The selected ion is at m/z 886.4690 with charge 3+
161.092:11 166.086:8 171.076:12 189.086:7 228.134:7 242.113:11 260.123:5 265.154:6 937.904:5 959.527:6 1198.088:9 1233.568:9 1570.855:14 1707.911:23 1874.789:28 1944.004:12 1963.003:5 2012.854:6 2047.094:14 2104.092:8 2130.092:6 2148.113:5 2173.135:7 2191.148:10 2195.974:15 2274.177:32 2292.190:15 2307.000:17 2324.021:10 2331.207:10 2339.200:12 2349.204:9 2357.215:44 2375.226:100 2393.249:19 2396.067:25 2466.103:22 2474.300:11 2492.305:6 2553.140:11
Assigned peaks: {"y1 +F": 166.086, "y2 +V": 265.154, "b2 +LN": 228.134, "b14": 1570.855, "b15 +H": 1707.911, "b17²⁺ +PI": 959.527, "b18 +E": 2047.094, "b20 +GS": 2191.148, "b21 +T": 2292.190, "b22 +T": 2393.249, "b23 +V": 2492.305, "b20-H2O": 2173.135, "b21-H2O": 2274.177, "b22-H2O": 2375.226, "b23-H2O": 2474.300, "int. ST-CO": 161.092, "int. ST-H2O": 171.076, "int. ST": 189.086}
Likeliest peptide: LNSVQSSERPLFLVHPIEGSTTVF - 90%
Monoisotopic mass: 2656.3861 Da
Mass error: -0.3 ppm
Protein match: Fatty acid synthase (FASN, P49327)
Species: Homo sapiens
Termini: one end was not made by the enzyme
Order not fixed by the main ion series: L1-N2, S3-V14, P16-I17, G19-S20

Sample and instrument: The sample was taken from Homo sapiens. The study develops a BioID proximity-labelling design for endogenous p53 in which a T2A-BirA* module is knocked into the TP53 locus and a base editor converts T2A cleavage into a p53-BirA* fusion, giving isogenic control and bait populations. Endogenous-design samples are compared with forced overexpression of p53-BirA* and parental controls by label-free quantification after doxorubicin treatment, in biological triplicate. Sample conditions: strain: HCT116; material: cells; treatment: doxorubicin and biotin; dose: doxorubicin 1 µM; biotin 50 µM; time: 24 h; medium: McCoy's 5A with dialyzed FBS; extract: streptavidin enrichment of biotinylated proteins. Digestion protease: trypsin. Measured on Q Exactive. Processing: isotope clusters collapsed and converted to charge 1; other peaks left as measured.